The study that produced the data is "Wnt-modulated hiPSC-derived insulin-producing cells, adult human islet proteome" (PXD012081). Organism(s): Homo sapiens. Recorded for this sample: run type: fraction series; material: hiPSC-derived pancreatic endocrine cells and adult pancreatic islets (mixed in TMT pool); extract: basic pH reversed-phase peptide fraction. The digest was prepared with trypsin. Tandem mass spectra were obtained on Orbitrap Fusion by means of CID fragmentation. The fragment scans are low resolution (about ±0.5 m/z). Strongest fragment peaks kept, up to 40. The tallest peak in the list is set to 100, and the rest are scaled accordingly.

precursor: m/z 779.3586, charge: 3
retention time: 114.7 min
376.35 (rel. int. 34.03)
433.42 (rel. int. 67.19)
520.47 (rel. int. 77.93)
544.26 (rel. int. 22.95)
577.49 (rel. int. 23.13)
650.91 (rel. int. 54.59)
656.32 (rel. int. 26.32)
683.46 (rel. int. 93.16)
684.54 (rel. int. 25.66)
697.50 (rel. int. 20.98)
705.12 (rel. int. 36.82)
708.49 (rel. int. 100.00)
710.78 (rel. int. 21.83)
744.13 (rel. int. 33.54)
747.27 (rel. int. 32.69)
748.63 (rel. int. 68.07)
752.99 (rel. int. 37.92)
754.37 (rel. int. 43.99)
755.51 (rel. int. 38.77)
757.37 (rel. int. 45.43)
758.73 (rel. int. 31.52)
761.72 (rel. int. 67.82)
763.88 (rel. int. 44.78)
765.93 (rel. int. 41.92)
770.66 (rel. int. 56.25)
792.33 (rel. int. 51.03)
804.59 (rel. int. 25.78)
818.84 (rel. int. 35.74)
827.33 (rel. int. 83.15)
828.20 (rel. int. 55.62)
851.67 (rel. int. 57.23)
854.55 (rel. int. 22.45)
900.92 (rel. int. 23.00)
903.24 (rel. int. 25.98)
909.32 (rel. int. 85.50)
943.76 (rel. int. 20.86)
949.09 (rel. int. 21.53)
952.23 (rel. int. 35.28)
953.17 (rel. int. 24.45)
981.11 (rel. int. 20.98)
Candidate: [Acetyl]-M[Oxidation]EGC[Carbamidomethyl]VSNLM[Oxidation]VC[Carbamidomethyl]NLAYSGK[TMT6plex] (prob. 99%)
Chemical formula: C93[13C]4H159N24[15N]O33S4 | Monoisotopic mass: 2335.0520 Da | Error: +0.9 ppm | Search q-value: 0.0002 | Species: Homo sapiens | Observed mass: 2335.054 Da | Residues whose order the peaks leave open: M1-C4, S6-L13
Ion assignments:
- 376.35: y1
- 433.42: y2
- 520.47: y3
- 683.46: y4
- 754.37: y5
- 851.67: y13 2+
- 900.92: y14 2+
- 827.33: b14 2+
- 909.32: b15 2+
- 943.76: b16-H2O 2+
- 981.11: y15 2+ or b17 2+
- 684.54: y4 M+1